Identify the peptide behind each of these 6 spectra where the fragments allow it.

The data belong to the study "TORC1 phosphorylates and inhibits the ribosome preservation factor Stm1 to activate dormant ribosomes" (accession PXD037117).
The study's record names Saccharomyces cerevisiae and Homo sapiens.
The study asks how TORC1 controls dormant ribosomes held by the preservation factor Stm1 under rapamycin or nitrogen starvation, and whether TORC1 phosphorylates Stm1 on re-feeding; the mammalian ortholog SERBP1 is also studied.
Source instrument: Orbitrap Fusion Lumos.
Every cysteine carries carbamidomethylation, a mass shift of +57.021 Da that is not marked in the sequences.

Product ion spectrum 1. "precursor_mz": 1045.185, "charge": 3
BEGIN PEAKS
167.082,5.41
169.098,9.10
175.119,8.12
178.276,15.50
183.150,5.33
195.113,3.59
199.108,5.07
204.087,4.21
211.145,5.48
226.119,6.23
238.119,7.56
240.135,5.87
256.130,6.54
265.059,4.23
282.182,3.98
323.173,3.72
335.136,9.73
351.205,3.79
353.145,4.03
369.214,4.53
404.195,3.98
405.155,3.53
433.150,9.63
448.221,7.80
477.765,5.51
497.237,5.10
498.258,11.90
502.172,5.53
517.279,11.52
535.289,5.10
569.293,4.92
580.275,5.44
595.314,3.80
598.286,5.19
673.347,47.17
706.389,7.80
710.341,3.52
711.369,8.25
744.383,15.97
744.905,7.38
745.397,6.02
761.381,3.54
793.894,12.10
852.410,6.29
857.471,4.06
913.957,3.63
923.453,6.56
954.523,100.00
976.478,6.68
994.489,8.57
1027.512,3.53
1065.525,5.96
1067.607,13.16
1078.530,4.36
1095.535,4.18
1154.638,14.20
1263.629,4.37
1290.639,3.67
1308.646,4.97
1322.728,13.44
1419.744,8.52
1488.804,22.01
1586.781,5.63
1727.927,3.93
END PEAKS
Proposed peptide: no reliable match

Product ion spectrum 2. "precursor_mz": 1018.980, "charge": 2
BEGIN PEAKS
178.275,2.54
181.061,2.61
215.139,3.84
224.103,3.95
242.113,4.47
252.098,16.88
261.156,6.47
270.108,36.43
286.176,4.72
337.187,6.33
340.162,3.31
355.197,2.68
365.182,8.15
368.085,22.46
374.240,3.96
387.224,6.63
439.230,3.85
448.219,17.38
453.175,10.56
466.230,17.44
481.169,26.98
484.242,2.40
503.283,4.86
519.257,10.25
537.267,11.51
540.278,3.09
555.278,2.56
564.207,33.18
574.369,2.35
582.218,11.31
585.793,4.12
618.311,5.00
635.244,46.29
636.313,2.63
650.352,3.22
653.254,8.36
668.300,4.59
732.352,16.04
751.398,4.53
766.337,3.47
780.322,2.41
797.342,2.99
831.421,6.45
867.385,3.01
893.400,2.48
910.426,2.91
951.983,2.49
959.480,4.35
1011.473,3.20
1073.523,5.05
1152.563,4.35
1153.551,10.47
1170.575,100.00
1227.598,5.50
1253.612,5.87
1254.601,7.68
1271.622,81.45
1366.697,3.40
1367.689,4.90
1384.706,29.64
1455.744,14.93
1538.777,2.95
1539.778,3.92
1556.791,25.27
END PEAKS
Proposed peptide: [+42.0106]-SS[+79.9663]AITALTPNQVNDELNK [good, 95%]
Mods: acetylation on the N-terminus and phosphorylation on S2; Chemical formula: C82H138N23O35P; Matched intensity: 82%
Peak annotations:
215.139	internal IT
261.156	y2
270.108	b3-H3PO4
286.176	internal AIT
340.162	internal PNQ
368.085	b3
374.240	y3
387.224	internal TALT
439.230	internal PNQV
453.175	a4
481.169	b4
484.242	b5-H3PO4
503.283	y4
537.267	y9++
555.278	b6-H3PO4
564.207	b5-H2O
582.218	b5
585.793	y10++
618.311	y5
635.244	b6-H2O
636.313	y11++
653.254	b6
668.300	internal PNQVND
732.352	y6
766.337	b7
831.421	y7
867.385	b8
959.480	y8
1073.523	y9
1152.563	y10-H2O
1153.551	y10-NH3
1170.575	y10
1253.612	y11-H2O
1254.601	y11-NH3
1271.622	y11
1366.697	y12-H2O
1367.689	y12-NH3
1384.706	y12
1455.744	y13
1538.777	y14-H2O
1539.778	y14-NH3
1556.791	y14

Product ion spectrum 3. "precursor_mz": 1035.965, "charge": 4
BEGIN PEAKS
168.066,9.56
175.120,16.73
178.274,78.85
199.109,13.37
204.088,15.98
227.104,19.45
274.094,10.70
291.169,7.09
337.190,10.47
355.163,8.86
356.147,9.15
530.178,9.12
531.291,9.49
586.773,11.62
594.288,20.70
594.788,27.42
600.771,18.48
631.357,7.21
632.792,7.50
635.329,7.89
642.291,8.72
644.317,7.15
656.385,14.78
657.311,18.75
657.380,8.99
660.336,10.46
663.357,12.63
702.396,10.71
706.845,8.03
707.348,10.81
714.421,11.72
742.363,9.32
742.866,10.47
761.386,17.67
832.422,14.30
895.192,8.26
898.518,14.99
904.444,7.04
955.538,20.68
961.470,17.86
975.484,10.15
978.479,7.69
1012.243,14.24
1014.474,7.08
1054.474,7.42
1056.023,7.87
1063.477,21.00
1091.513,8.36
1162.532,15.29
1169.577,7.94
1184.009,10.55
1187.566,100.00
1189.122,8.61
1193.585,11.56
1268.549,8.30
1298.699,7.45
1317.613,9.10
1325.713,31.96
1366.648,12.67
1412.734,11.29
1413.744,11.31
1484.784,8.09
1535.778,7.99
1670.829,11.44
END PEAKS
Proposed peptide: unidentified

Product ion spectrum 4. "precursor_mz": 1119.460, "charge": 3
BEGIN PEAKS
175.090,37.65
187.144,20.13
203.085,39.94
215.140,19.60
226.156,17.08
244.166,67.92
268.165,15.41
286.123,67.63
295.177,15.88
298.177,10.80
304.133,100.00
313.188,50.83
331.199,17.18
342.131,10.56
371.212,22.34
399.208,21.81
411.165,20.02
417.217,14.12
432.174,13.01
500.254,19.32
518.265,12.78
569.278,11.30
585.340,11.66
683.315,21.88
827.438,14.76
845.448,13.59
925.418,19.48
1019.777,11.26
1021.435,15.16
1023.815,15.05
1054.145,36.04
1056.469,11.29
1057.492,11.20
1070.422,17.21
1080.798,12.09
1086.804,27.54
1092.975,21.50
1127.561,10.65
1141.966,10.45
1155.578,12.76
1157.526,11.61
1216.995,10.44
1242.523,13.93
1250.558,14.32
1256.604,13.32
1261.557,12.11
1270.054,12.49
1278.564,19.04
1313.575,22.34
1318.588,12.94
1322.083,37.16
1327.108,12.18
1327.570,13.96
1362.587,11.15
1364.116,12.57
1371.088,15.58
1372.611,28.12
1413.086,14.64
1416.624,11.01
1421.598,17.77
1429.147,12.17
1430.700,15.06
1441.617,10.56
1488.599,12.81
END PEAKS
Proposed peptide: no confident match

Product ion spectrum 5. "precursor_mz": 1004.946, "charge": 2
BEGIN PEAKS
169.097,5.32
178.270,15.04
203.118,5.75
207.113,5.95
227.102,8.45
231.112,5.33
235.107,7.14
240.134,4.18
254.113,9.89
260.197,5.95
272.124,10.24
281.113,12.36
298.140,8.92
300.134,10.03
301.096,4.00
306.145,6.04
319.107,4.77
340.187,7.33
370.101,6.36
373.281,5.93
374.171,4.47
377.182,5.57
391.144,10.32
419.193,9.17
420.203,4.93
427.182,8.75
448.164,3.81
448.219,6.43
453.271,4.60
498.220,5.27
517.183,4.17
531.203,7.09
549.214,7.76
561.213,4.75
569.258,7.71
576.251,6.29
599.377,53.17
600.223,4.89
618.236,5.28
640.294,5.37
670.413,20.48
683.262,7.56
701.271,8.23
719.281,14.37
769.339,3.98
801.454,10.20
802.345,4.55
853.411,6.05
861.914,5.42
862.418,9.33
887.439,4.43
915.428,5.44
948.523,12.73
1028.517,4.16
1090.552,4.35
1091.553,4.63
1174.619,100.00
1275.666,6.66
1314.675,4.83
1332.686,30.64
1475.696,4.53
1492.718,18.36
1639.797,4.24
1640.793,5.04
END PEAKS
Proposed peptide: TS[+79.9663]TFCGTPEFMAPEILK [tentative, 55%]; T[+79.9663]STFCGTPEFMAPEILK [speculative, 30%]; TST[+79.9663]FCGTPEFMAPEILK [speculative, 15%]
Peak annotations for the first candidate:
169.097	internal AP
227.102	internal PE
260.197	y2
272.124	b3-H3PO4
298.140	internal APE
300.134	internal MAP
301.096	internal CGT-H2O
319.107	internal CGT
340.187	internal PEI
370.101	b3
373.281	y3
374.171	internal PEF
419.193	b4-H3PO4
420.203	b4-H3PO4 M+1
453.271	internal PEIL
576.251	internal PEFMA
599.377	y5
670.413	y6
801.454	y7
861.914	y15-H2O++
862.418	y15-H2O++ M+1
948.523	y8
1174.619	y10
1275.666	y11
1314.675	y12-H2O
1332.686	y12
1475.696	y13-NH3
1492.718	y13
1639.797	y14
1640.793	y14 M+1

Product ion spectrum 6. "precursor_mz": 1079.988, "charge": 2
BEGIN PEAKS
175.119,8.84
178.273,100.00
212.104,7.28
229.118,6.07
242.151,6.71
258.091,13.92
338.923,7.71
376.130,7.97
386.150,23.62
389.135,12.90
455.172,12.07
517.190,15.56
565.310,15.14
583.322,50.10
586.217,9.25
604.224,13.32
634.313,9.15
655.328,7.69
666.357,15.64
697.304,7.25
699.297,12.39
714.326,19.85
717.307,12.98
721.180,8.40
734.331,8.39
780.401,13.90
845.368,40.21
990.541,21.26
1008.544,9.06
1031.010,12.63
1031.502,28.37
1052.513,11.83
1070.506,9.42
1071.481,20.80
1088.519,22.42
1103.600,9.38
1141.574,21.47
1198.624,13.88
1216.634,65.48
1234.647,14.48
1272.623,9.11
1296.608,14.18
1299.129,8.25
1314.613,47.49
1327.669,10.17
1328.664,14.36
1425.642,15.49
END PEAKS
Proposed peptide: MPCQSLQPEPINT[+79.9663]PTHTK [good, 95%]
Mods: phosphorylation on T13; Chemical formula: C88H144N25O32PS2; Matched intensity: 62%
Peak annotations:
242.151	internal LQ
258.091	internal PC
376.130	internal CQS
386.150	internal PCQ
389.135	b3
517.190	b4
565.310	y5-H2O
583.322	y5
586.217	b5-H2O
604.224	b5
666.357	y6-H3PO4
699.297	b6-H2O
714.326	internal PCQSLQ
717.307	b6
780.401	y7-H3PO4
845.368	b7
990.541	y9-H3PO4
1031.010	p-H3PO4++
1031.502	p-H3PO4++ M+1
1070.506	y9-H2O
1088.519	y9
1216.634	y11-H3PO4
1296.608	y11-H2O
1314.613	y11
1425.642	y12-NH3